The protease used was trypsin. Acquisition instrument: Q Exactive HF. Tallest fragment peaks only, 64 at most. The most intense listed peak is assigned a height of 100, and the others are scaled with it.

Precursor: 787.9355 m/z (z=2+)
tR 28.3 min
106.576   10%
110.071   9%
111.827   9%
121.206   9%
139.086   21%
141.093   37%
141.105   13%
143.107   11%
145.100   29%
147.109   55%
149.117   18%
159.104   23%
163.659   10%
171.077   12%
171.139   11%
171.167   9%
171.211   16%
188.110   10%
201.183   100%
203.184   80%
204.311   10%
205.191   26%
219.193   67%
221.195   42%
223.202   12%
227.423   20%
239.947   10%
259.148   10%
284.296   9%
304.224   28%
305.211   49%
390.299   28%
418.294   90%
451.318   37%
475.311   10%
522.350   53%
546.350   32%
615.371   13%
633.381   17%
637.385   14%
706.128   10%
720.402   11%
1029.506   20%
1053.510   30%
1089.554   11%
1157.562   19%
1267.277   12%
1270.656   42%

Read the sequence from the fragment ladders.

Precursor record: m/z 787.9355 | charge 2+ | neutral mass 1573.856 Da.

y-ion ladder, read starting at the C-terminus, from H2O plus a proton (19.018):
y1 451.318: +432.300 = K(+304.21)
y2 522.350: +71.032 = A
y3 637.385: +115.035 = D
y? 1029.506: +392.121 = a gap of unknown composition
y? 1157.562: +128.056 = Q
Final y -> MH+: 417.30 = L/I with the terminal +304.21

The b ions, taken from the N-terminus, build up from a proton (1.007):
b1 418.294: +417.287 = L/I with the terminal +304.21
b2 546.350: +128.056 = Q
b3 633.381: +87.031 = S
b? 1053.510: +420.129 = a gap of unknown composition
From the last b ion to the whole peptide (MH+, less water): 503.34 = a gap, perhaps A + K(+304.21)

Joining the ladders at b 633.381 and y 637.385: 305.11 = a gap of unknown composition

Result: (+304.21)-LQS(305.11 Da)DAK(+304.21), incomplete where a mass is shown. L = Leu or Ile.

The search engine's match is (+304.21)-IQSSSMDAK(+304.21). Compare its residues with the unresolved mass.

SSM weighs 305.105, for the gap of 305.11.
Whole peptide: calculated 1573.860 Da, measured 1573.856.

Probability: 99%
Explained peaks: y1+ 451.318, y2+ 522.350, y3+ 637.385, y7+ 1029.506, y8+ 1157.562, b1+ 418.294, b2+ 546.350, b3+ 633.381, b7+ 1053.510, b3-H2O+ 615.371, a1+ 390.299, tag ion 305.211